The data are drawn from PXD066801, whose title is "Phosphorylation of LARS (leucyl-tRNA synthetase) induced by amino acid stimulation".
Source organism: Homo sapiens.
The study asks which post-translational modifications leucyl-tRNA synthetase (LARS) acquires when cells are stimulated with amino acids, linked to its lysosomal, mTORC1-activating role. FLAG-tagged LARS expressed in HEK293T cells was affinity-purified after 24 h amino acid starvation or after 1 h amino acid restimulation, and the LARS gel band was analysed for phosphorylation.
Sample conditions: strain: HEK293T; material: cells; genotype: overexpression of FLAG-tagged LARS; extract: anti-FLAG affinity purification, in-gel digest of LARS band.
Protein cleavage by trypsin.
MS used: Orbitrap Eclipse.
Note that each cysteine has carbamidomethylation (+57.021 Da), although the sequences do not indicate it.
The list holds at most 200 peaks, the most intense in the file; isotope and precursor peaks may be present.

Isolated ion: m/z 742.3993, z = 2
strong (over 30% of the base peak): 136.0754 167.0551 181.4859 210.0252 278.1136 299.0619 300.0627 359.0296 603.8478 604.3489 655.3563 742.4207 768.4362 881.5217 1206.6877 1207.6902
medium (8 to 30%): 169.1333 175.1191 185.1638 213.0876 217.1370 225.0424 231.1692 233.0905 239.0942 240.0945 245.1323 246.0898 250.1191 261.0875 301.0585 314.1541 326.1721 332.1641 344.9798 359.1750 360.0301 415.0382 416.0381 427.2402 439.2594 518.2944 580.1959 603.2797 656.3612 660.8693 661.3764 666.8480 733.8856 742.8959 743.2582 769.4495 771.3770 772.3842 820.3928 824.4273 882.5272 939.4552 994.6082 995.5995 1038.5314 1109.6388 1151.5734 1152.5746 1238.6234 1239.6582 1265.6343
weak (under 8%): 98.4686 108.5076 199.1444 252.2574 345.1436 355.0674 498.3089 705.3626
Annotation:
- y1 +R, 175.1191
- y4 +TLE, 518.2944
- y5 +H, 655.3563
- y6 +L, 768.4362
- y7 +L, 881.5217
- y8 +L, 994.6082
- y9 +D, 1109.6388
- y10 +P, 1206.6877
- y10^2, 603.8478
- y11^2 +N, 660.8693
- b2 +YN, 278.1136
- b5 +PDL, 603.2797
- b2-NH3, 261.0875
- a2, 250.1191
- precursor-NH3^2, 733.8856
- int PD, 213.0876
- int PDL, 326.1721
- int PDLL, 439.2594
- Y immonium, 136.0754
- y10^2 iso1, 604.3489
- y5 iso1, 656.3612
- y11^2 iso1, 661.3764
- y7 iso1, 882.5272
- y10 iso1, 1207.6902
Best match: YNPDLLLHTLER (confidence 99%)
Mods: none
Elemental formula: C67H106N18O20
Explained intensity: 46%
Bonds covered: 9 of 11
Protein's organism: Homo sapiens